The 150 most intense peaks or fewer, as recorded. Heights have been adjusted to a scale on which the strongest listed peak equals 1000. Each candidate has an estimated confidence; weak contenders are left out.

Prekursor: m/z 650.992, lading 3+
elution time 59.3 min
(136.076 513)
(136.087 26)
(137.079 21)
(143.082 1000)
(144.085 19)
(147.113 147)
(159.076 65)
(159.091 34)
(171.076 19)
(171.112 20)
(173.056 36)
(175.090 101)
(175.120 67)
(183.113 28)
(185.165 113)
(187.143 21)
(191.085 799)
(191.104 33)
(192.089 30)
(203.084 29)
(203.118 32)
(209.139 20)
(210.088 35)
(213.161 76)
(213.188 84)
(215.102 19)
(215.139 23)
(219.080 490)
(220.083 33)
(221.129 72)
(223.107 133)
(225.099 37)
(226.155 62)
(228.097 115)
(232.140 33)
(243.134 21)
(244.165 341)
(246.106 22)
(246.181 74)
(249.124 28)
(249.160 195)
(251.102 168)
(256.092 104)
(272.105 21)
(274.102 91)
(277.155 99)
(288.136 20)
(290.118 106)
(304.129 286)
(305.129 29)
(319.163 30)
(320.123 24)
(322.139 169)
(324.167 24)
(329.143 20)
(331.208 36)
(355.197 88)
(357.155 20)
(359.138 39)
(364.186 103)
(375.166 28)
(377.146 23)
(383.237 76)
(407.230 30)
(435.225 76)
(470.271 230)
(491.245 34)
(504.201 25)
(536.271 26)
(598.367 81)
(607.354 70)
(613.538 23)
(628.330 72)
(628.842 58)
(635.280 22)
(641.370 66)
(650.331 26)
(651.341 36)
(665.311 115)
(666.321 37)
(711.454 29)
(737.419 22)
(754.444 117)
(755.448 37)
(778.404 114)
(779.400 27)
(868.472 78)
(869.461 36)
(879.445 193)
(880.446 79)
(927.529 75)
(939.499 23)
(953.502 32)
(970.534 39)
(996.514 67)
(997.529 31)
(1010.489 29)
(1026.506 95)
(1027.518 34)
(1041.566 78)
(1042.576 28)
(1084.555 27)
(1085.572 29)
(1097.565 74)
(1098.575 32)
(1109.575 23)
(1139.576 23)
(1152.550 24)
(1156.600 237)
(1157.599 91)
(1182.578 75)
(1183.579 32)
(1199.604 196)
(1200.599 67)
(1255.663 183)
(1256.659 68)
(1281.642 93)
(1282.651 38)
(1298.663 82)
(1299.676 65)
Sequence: SMASYIVDNSELK[Carbamyl]SHVK 0.75; alternatively another sequence or form 0.25
Neutral mass: 1949.954 Da
Fragment annotation:
136.076 → immonium Y
137.079 → immonium Y M+1
147.113 → y1
191.085 → a2
192.089 → a2 M+1
219.080 → b2
220.083 → b2 M+1
246.181 → y2
272.105 → b3-H2O
290.118 → b3
304.129 → internal-ASY-H2O
305.129 → internal-ASY-H2O M+1
322.139 → internal-ASY
324.167 → internal-SHV
329.143 → internal-VDN
359.138 → b4-H2O
364.186 → internal-SYI
377.146 → b4
383.237 → y3
435.225 → internal-ASYI
470.271 → y4
635.280 → b6-H2O
641.370 → y5
737.419 → y6-NH3
754.444 → y6
755.448 → y6 M+1
953.502 → y8-NH3
970.534 → y8
1084.555 → y9
1182.578 → y10-NH3
1183.579 → y10-NH3 M+1
1199.604 → y10
1200.599 → y10 M+1
1281.642 → y11-NH3
1282.651 → y11-NH3 M+1
1298.663 → y11
1299.676 → y11 M+1

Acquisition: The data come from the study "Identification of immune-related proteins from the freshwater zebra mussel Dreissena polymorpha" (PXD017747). Material from Dreissena polymorpha was analysed. Enzyme used for proteolysis: trypsin. The instrument used was Q Exactive HF.